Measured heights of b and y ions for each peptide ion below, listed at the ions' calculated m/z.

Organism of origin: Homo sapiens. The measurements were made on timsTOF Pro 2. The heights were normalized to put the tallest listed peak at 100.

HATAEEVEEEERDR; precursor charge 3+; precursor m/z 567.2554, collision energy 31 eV
mz:209.103 ab:5 (b2+); mz:223.627 ab:5 (y3++); mz:288.148 ab:8 (y4++); mz:290.146 ab:5 (y2+); mz:310.151 ab:5 (b3+); mz:320.140 ab:4 (b6++); mz:352.670 ab:7 (y5++); mz:369.674 ab:4 (b7++); mz:381.188 ab:9 (b4+); mz:417.191 ab:4 (y6++)
mz:434.196 ab:1 (b8++); mz:446.247 ab:6 (y3+); mz:481.712 ab:7 (y7++); mz:510.231 ab:5 (b5+); mz:531.247 ab:20 (y8++); mz:563.238 ab:1 (b10++); mz:575.290 ab:8 (y4+); mz:595.768 ab:19 (y9++); mz:639.273 ab:18 (b6+); mz:660.289 ab:13 (y10++)
mz:695.808 ab:33 (y11++); mz:704.332 ab:12 (y5+); mz:705.810 ab:3 (b12++); mz:738.342 ab:8 (b7+); mz:746.332 ab:92 (y12++); mz:763.324 ab:7 (b13++); mz:781.850 ab:100 (y13++); mz:833.375 ab:9 (y6+); mz:867.384 ab:5 (b8+); mz:962.417 ab:10 (y7+)
mz:996.427 ab:2 (b9+); mz:1061.486 ab:4 (y8+); mz:1125.469 ab:3 (b10+); mz:1190.528 ab:2 (y9+); mz:1254.512 ab:1 (b11+); mz:1319.571 ab:3 (y10+); mz:1390.608 ab:2 (y11+); mz:1491.656 ab:3 (y12+)

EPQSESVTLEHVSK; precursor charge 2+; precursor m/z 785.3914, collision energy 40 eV
mz:333.213 ab:63 (y3+); mz:355.161 ab:83 (b3+); mz:442.193 ab:17 (b4+); mz:470.272 ab:15 (y4+); mz:571.236 ab:69 (b5+); mz:599.315 ab:56 (y5+); mz:712.399 ab:48 (y6+); mz:757.336 ab:63 (b7+); mz:813.446 ab:49 (y7+); mz:912.515 ab:52 (y8+)
mz:999.547 ab:100 (y9+); mz:1128.589 ab:47 (y10+); mz:1215.622 ab:77 (y11+); mz:1343.680 ab:13 (y12+)

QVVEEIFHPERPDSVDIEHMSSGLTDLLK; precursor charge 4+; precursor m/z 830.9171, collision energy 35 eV
mz:682.852 ab:9 (b11++); mz:722.379 ab:43 (y13++); mz:832.407 ab:100 (b14++); mz:933.525 ab:24 (y9+); mz:995.997 ab:29 (b17++); mz:1064.566 ab:19 (y10+)

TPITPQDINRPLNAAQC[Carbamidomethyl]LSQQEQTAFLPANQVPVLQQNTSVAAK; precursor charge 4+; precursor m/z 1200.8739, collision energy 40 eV
mz:289.187 ab:71 (y3+); mz:473.751 ab:100 (y9++); mz:628.354 ab:53 (y12++); mz:673.875 ab:49 (b12++); mz:677.888 ab:59 (y13++); mz:690.378 ab:28 (y7+); mz:798.939 ab:44 (y15++); mz:818.437 ab:57 (y8+); mz:882.984 ab:55 (y17++); mz:939.526 ab:30 (y18++)
mz:946.495 ab:20 (y9+); mz:980.505 ab:26 (b9+); mz:1255.700 ab:28 (y12+); mz:1518.764 ab:36 (b27++)

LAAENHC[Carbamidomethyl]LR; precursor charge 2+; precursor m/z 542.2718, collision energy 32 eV
mz:448.234 ab:85 (y3+); mz:585.293 ab:100 (y4+); mz:699.336 ab:81 (y5+); mz:828.378 ab:70 (y6+); mz:899.415 ab:62 (y7+); mz:970.452 ab:7 (y8+)

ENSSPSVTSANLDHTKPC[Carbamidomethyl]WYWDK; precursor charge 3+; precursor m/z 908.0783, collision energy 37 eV
mz:418.157 ab:18 (b4+); mz:448.219 ab:36 (y3+); mz:642.298 ab:35 (y9++); mz:701.310 ab:24 (b7+); mz:802.358 ab:24 (b8+); mz:834.895 ab:23 (b16++); mz:881.904 ab:32 (y13++); mz:889.390 ab:17 (b9+); mz:917.422 ab:57 (y14++); mz:960.939 ab:25 (y15++)
mz:1011.462 ab:38 (y16++); mz:1054.445 ab:14 (y7+); mz:1060.997 ab:20 (y17++); mz:1104.513 ab:18 (y18++); mz:1153.039 ab:100 (y19++); mz:1182.540 ab:17 (y8+); mz:1196.555 ab:19 (y20++); mz:1240.071 ab:30 (y21++); mz:1288.561 ab:38 (b22++)

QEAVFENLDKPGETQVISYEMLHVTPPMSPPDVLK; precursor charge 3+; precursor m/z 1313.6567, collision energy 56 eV
mz:575.282 ab:42 (b5+); mz:668.398 ab:35 (y6+); mz:704.325 ab:65 (b6+); mz:709.379 ab:100 (y13++); mz:755.430 ab:69 (y7+); mz:818.368 ab:48 (b7+); mz:931.452 ab:9 (b8+); mz:1046.479 ab:41 (b9+); mz:1080.576 ab:82 (y10+); mz:1181.623 ab:56 (y11+)
mz:1383.198 ab:66 (y25++); mz:1504.759 ab:90 (y27++); mz:1636.286 ab:25 (b29++)

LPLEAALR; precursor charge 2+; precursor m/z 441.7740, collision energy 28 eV
mz:288.203 ab:5 (y2+); mz:359.240 ab:15 (y3+); mz:430.277 ab:16 (y4+); mz:453.271 ab:15 (b4+); mz:559.320 ab:75 (y5+); mz:672.404 ab:100 (y6+); mz:769.457 ab:35 (y7+)

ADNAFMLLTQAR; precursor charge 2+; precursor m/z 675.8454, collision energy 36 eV
mz:372.151 ab:71 (b4+); mz:475.262 ab:55 (y4+); mz:519.220 ab:41 (b5+); mz:588.346 ab:100 (y5+); mz:701.430 ab:59 (y6+); mz:832.471 ab:51 (y7+); mz:979.539 ab:29 (y8+); mz:1050.576 ab:55 (y9+); mz:1105.535 ab:30 (b10+)

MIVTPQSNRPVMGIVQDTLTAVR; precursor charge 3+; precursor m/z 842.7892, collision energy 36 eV
mz:344.200 ab:59 (b3+); mz:345.224 ab:68 (y3+); mz:445.248 ab:36 (b4+); mz:446.272 ab:10 (y4+); mz:542.301 ab:45 (b5+); mz:559.356 ab:62 (y5+); mz:652.356 ab:64 (y12++); mz:660.404 ab:49 (y6+); mz:677.852 ab:36 (b12++); mz:750.416 ab:4 (y14++)
mz:757.391 ab:45 (b7+); mz:762.905 ab:51 (b14++); mz:775.431 ab:23 (y7+); mz:871.434 ab:30 (b8+); mz:885.488 ab:40 (y16++); mz:903.489 ab:47 (y8+); mz:929.004 ab:63 (y17++); mz:1002.558 ab:22 (y9+); mz:1027.535 ab:45 (b9+); mz:1041.560 ab:100 (y19++)
mz:1092.084 ab:49 (y20++); mz:1141.618 ab:46 (y21++); mz:1354.697 ab:46 (b12+)

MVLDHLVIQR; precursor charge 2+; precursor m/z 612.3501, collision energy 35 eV
mz:231.116 ab:51 (b2+); mz:303.178 ab:26 (y2+); mz:416.262 ab:24 (y3+); mz:459.227 ab:27 (b4+); mz:515.330 ab:52 (y4+); mz:596.286 ab:25 (b5+); mz:628.414 ab:89 (y5+); mz:709.370 ab:52 (b6+); mz:765.473 ab:100 (y6+); mz:808.439 ab:31 (b7+)
mz:880.500 ab:97 (y7+); mz:993.584 ab:42 (y8+); mz:1049.581 ab:17 (b9+); mz:1092.652 ab:17 (y9+)

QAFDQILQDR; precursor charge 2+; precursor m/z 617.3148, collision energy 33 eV
mz:290.146 ab:49 (y2+); mz:347.171 ab:67 (b3+); mz:418.204 ab:61 (y3+); mz:462.198 ab:34 (b4+); mz:531.289 ab:91 (y4+); mz:590.257 ab:58 (b5+); mz:644.373 ab:63 (y5+); mz:772.431 ab:90 (y6+); mz:887.458 ab:100 (y7+); mz:1034.526 ab:81 (y8+)
mz:1105.564 ab:26 (y9+)

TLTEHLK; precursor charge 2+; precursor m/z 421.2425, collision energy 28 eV
mz:397.256 ab:54 (y3+); mz:526.298 ab:87 (y4+); mz:582.288 ab:81 (b5+); mz:627.346 ab:100 (y5+); mz:740.430 ab:64 (y6+)